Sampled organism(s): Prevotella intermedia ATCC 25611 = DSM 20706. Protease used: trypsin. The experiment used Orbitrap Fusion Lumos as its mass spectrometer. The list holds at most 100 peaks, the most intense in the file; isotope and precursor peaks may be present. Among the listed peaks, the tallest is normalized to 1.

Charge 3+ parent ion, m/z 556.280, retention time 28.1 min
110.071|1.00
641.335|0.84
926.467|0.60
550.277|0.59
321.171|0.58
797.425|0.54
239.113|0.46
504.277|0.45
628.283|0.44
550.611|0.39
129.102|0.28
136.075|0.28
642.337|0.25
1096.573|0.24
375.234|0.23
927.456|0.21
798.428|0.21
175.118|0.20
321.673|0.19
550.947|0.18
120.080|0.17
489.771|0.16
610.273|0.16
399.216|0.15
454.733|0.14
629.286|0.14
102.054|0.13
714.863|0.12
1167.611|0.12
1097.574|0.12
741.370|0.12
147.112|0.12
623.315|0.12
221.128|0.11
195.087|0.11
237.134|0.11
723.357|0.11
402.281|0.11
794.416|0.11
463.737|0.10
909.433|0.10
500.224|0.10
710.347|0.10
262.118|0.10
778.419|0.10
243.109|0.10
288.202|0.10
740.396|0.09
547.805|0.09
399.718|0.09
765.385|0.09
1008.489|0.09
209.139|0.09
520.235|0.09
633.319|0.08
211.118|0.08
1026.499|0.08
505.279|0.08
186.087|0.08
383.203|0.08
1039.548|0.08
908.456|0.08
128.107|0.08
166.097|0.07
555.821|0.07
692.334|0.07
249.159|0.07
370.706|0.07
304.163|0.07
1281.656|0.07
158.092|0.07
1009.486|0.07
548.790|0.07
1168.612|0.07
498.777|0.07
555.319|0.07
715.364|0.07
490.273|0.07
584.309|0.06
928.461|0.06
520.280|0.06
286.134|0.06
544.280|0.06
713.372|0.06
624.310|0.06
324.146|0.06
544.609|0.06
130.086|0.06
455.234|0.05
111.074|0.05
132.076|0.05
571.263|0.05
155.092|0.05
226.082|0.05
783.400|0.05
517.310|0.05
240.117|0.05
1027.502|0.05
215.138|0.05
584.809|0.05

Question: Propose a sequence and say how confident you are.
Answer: HTFNAGIEGVHESLR - 0.99

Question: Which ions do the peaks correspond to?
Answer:
ion	m/z
immonium E	102.054
immonium H	110.071
immonium H isotope	111.074
immonium F	120.080
y1-NH3	158.092
y1	175.118
internal NA	186.087
internal VH-CO	209.139
a2	211.118
internal VH	237.134
b2	239.113
b2 isotope	240.117
internal NAG	243.109
internal FN	262.118
b5^2+	286.134
y2	288.202
y5^2+	321.171
y5^2+ isotope	321.673
y6^2+	370.706
y3	375.234
y7^2+	399.216
y7^2+ isotope	399.718
y8-H2O^2+	454.733
y8-H2O^2+ isotope	455.234
y8^2+	463.737
b4	500.224
y4	504.277
y4 isotope	505.279
y9^2+	520.280
y10^2+	548.790
prec-H2O^3+	550.277
prec-H2O^3+ isotope	550.611
prec-H2O^3+ 2nd isotope	550.947
b5	571.263
y11^2+	584.309
y11^2+ isotope	584.809
b6-H2O	610.273
y5-NH3	624.310
b6	628.283
b6 isotope	629.286
y5	641.335
y5 isotope	642.337
a7	713.372
y13^2+	714.863
y13^2+ isotope	715.364
b7-H2O	723.357
b7	741.370
y14^2+	765.385
y7	797.425
y7 isotope	798.428
y8-H2O	908.456
y8	926.467
b10-H2O	1008.489
b10-H2O isotope	1009.486
b10	1026.499
b10 isotope	1027.502
y9	1039.548
y10	1096.573
y10 isotope	1097.574
y11	1167.611
y11 isotope	1168.612
y12	1281.656

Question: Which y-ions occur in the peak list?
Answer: y1, y2, y3, y4, y5, y6, y7, y8, y9, y10, y11, y12, y13 and y14.

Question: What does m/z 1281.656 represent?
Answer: It is y12 at m/z 1281.656: the last 12 residues (NAGIEGVHESLR), charge 1+.